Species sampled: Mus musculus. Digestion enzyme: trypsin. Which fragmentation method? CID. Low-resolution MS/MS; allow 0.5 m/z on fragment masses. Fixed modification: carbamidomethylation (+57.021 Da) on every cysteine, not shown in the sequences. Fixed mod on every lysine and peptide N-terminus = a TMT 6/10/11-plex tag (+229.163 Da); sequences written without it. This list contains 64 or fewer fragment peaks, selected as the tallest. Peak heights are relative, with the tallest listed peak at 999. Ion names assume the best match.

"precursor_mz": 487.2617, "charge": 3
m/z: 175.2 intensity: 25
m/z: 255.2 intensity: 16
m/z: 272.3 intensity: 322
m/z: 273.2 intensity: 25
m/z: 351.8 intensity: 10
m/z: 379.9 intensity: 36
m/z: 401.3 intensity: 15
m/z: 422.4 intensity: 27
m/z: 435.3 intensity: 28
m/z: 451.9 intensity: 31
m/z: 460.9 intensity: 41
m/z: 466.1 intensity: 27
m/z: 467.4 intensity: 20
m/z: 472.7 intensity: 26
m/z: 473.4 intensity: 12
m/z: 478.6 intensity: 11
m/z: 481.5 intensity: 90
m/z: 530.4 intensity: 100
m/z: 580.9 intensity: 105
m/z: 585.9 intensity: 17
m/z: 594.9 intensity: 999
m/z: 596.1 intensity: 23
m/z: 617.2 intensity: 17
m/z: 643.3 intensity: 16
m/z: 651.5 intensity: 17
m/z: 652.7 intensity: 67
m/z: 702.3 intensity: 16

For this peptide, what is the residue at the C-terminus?
Arginine (R).

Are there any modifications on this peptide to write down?
None.

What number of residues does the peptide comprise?
Residues: 11.

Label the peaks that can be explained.
175.2 (y1) | 272.3 (y2) | 422.4 (b6^2) | 466.1 (b7^2) | 594.9 (b9^2) | 530.4 (y4 or b8^2)

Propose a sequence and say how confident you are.
1. RLGTGESEEPR 99%

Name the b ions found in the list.
b6, b7 and b9.

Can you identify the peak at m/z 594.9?
The ion at m/z 594.9 is b9^2, corresponding to the first 9 residues (RLGTGESEE), charge 2+.

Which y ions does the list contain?
y1 and y2.

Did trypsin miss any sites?
Number missed: 1, directly after R1.